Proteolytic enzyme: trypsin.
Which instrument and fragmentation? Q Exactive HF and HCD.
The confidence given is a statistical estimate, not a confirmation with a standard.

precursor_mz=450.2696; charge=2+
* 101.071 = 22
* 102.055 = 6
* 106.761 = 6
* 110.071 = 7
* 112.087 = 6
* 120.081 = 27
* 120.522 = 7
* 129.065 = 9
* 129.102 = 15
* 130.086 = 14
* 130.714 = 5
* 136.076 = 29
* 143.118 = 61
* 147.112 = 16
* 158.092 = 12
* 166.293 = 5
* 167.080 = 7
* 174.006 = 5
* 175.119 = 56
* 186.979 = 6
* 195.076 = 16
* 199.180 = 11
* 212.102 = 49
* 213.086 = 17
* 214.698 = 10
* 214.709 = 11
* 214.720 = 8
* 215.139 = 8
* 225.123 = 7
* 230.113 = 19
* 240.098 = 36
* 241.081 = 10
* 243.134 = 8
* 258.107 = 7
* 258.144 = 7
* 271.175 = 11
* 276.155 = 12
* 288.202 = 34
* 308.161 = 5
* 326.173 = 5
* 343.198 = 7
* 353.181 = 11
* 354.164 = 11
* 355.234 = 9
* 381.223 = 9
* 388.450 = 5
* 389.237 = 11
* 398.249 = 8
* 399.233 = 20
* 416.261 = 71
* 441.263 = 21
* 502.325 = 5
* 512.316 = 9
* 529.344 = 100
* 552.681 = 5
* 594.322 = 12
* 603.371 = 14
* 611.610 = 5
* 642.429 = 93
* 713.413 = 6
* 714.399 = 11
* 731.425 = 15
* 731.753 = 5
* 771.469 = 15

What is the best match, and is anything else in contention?
1. QELLQLR (99%)

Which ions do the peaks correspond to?
a1	101.07
imm(E)	102.06
imm(R-NH3)	112.09
y1-NH3	158.09
y1	175.12
int. EL-CO	215.14
int. EL-H2O	225.12
a2	230.11
b2-H2O	240.10
b2-NH3	241.08
int. EL	243.13
b2	258.11
y2-NH3	271.18
y2	288.20
a3	343.20
b3-H2O	353.18
b3-NH3	354.16
int. LLQ	355.23
y3-H2O	398.25
y3-NH3	399.23
y3	416.26
p-H2O^2	441.26
y4-NH3	512.32
y4	529.34
b5-H2O	594.32
y5	642.43
y6	771.47